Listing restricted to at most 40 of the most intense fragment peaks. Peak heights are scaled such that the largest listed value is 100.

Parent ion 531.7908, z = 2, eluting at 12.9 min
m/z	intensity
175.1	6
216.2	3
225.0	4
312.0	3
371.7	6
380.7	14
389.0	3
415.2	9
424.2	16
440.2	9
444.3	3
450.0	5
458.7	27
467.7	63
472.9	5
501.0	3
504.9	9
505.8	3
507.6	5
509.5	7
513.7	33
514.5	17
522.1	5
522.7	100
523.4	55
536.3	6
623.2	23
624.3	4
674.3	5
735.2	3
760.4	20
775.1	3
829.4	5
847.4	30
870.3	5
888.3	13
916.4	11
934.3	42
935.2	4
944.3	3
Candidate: KSSHSFTIR
Probability: 0.99
Molecular formula: C46H75N15O14
Calculated mass: 1061.5618 Da
Share of listed intensity explained: 71%
Bonds covered: 7 of 8
Protein: DEAD-box ATP-dependent RNA helicase CshA (cshA, A0A2T5IF61)
Taxon: Trichococcus patagoniensis
Residues the ladder does not order: T7-I8
Fragment ions:
175.1	6	y1
216.2	3	b2
225.0	4	?
312.0	3	?
371.7	6	y6-H2O++
380.7	14	y6++
389.0	3	?
415.2	9	y7-H2O++
424.2	16	y7++
440.2	9	b4
444.3	3	?
450.0	5	?
458.7	27	y8-H2O++
467.7	63	y8++
472.9	5	?
501.0	3	?
504.9	9	?
505.8	3	?
507.6	5	?
509.5	7	?
513.7	33	?
514.5	17	?
522.1	5	?
522.7	100	precursor-H2O++
523.4	55	?
536.3	6	y4
623.2	23	y5
624.3	4	y5 iso1
674.3	5	b6
735.2	3	?
760.4	20	y6
775.1	3	?
829.4	5	y7-H2O
847.4	30	y7
870.3	5	b8-H2O
888.3	13	b8
916.4	11	y8-H2O
934.3	42	y8
935.2	4	y8 iso1
944.3	3	?

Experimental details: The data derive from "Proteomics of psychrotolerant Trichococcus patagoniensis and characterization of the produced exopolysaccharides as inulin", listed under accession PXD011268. The specimen is from Trichococcus patagoniensis. Sample conditions: strain: DSM 18806T; material: cells; treatment: growth at 0 °C; extract: French press lysate, in-gel tryptic digest; fraction: gel slice b. The peptides come from proteins digested with trypsin. These are CID spectra acquired on LTQ Orbitrap. MS2 resolution: low (0.5 m/z tolerance).